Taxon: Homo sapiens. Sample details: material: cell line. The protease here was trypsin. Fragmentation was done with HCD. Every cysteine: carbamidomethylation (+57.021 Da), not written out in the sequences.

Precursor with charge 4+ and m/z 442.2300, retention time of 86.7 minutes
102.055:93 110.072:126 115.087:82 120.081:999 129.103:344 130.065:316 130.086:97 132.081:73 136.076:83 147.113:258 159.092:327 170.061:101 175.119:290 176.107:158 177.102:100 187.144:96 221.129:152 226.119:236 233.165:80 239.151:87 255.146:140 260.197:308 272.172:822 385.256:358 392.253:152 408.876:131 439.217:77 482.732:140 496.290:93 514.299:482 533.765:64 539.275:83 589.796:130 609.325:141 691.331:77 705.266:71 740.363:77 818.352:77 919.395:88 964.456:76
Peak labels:
175.12 y1 +R
272.17 y2 +P
385.26 y3 +I
514.30 y4 +E
439.22 y10+++
226.12 b2 +PQ
533.77 b9++
691.33 b11++ +WE
255.15 y2-NH3
496.29 y4-H2O
102.06 Imm-E
159.09 Imm-W
Assignment: PQKPWDKDAWEIPR - 0.99
PTMs: none | Elemental formula: C82H120N22O22 | Calculated monoisotopic mass: 1764.8948 Da | Mass error: -2.2 ppm | Backbone bonds with an ion: 7 of 13 | Source protein: Tyrosine-protein kinase Lyn (LYN, P07948) | Protein's organism: Homo sapiens | Observed mass: 1764.891 Da